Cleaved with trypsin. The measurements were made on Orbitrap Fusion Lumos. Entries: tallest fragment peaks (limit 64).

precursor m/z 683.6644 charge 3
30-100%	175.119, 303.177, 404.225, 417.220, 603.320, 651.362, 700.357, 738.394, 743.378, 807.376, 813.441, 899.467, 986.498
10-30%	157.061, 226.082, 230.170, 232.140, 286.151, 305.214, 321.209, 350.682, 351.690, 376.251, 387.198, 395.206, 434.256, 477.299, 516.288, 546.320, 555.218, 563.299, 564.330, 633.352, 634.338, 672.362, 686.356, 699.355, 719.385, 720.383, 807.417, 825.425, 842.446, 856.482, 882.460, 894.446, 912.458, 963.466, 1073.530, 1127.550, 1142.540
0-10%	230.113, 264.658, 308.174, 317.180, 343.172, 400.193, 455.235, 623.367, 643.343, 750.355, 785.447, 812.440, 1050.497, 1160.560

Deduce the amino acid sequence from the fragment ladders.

A neutral mass of 2047.971 Da follows from the precursor at m/z 683.6644 with charge 3+.

With water plus a proton (19.018) as the starting point, the y ladder from the C-terminus reads:
y1 175.119: +156.101 = R
y2 232.140: +57.021 = G
y4 417.220: +185.080 = a gap that may be A + N, or G + Q (this step gives no order)
y5 516.288: +99.068 = V
y6 603.320: +87.032 = S
y7 750.355: +147.035 = M(+15.99)
y8 807.376: +57.021 = G
y(n) 963.466: +156.090 = a gap that may be R, or G + V (this step gives no order)
y(n) 1050.497: +87.031 = S
Remaining mass between the last y ion and MH+: 998.48 = an unread stretch

The b ions, taken from the N-terminus, build up from a proton (1.007):
b1 376.251: +375.244 = A with the terminal +304.21
b2 477.299: +101.048 = T
b3 564.330: +87.031 = S
b4 651.362: +87.032 = S
b5 738.394: +87.032 = S
b6 825.425: +87.031 = S
b7 912.458: +87.033 = S

The complement of y 1050.497 lies 87.03 from b 912.458: S

From these steps alone: [+304.2071]-ATSSSSSSS[gap 156.090]GM[+15.9949]SV[gap 185.080]GR.

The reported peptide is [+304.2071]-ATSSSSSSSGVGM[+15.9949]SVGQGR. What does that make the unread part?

GV weighs 156.090, for the gap of 156.090.
GQ weighs 185.080, for the gap of 185.080.
Calculated mass 2047.977 Da; observed 2047.971 Da.

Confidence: very strong
Peaks accounted for:
175.119,y(1)
232.140,y(2)
305.214,intact tag
343.172,y(3)-NH3
376.251,b(1)
400.193,y(4)-NH3
417.220,y(4)
477.299,b(2)
516.288,y(5)
546.320,b(3)-H2O
564.330,b(3)
603.320,y(6)
623.367,a(4)
633.352,b(4)-H2O
651.362,b(4)
686.356,y(7)-CH4SO
720.383,b(5)-H2O
738.394,b(5)
743.378,y(8)-CH4SO
750.355,y(7)
807.376,y(8)
807.417,b(6)-H2O
825.425,b(6)
842.446,y(9)-CH4SO
894.446,b(7)-H2O
899.467,y(10)-CH4SO
912.458,b(7)
963.466,y(10)
986.498,y(11)-CH4SO
1050.497,y(11)
1073.530,y(12)-CH4SO
1160.560,y(13)-CH4SO